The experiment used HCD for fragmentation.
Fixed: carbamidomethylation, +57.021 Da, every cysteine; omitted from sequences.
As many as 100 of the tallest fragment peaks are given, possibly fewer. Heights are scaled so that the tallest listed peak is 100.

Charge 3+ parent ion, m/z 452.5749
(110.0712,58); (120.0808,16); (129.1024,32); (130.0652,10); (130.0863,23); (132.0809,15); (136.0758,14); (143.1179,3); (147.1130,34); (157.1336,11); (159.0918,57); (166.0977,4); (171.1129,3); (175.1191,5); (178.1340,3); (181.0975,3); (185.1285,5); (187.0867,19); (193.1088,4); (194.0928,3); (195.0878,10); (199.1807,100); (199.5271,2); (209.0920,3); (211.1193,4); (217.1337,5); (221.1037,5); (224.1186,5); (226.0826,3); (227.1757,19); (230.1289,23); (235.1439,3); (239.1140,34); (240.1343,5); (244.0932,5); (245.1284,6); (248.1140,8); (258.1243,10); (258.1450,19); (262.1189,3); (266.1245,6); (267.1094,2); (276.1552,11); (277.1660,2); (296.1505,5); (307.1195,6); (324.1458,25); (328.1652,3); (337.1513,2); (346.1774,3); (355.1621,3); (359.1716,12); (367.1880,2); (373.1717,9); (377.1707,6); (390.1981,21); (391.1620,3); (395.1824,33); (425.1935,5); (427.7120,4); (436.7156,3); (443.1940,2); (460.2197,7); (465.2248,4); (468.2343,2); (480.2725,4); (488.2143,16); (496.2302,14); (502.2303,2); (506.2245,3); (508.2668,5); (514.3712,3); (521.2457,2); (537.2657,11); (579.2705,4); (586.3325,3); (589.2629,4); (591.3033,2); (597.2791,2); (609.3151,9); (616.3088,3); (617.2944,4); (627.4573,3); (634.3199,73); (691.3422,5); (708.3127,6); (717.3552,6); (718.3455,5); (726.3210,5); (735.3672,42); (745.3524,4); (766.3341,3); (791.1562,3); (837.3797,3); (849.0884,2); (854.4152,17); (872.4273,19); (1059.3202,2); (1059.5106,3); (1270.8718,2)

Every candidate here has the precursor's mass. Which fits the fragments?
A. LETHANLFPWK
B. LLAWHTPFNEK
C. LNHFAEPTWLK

Option B.

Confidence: 0.99
Fragment annotation: 110.0712 -> immonium H, 120.0808 -> immonium F, 129.1024 -> y1-H2O, 130.0863 -> y1-NH3, 147.1130 -> y1, 157.1336 -> int. LA-CO, 159.0918 -> immonium W, 185.1285 -> int. LA, 187.0867 -> y3-NH3^2, 199.1807 -> a2, 211.1193 -> int. HT-CO, 217.1337 -> int. PF-CO, 221.1037 -> int. HT-H2O, 226.0826 -> int. NE-H2O, 227.1757 -> b2, 230.1289 -> int. AW-CO, 239.1140 -> int. HT, 244.0932 -> int. NE, 245.1284 -> int. PF, 258.1243 -> int. AW, 258.1450 -> y2-H2O, 262.1189 -> int. FN, 276.1552 -> y2, 296.1505 -> int. WH-CO, 324.1458 -> int. WH, 328.1652 -> int. TPF-H2O, 346.1774 -> int. TPF, 359.1716 -> int. PFN, 373.1717 -> y3-NH3, 390.1981 -> y3, 391.1620 -> int. FNE, 395.1824 -> int. AWH, 425.1935 -> int. WHT, 427.7120 -> y7-H2O^2, 436.7156 -> y7^2, 460.2197 -> int. TPFN, 488.2143 -> int. PFNE, 496.2302 -> int. AWHT, 508.2668 -> int. LAWH, 521.2457 -> y8-NH3^2, 537.2657 -> y4, 616.3088 -> y5-H2O, 617.2944 -> y5-NH3, 634.3199 -> y5, 717.3552 -> y6-H2O, 718.3455 -> y6-NH3, 735.3672 -> y6, 854.4152 -> y7-H2O, 872.4273 -> y7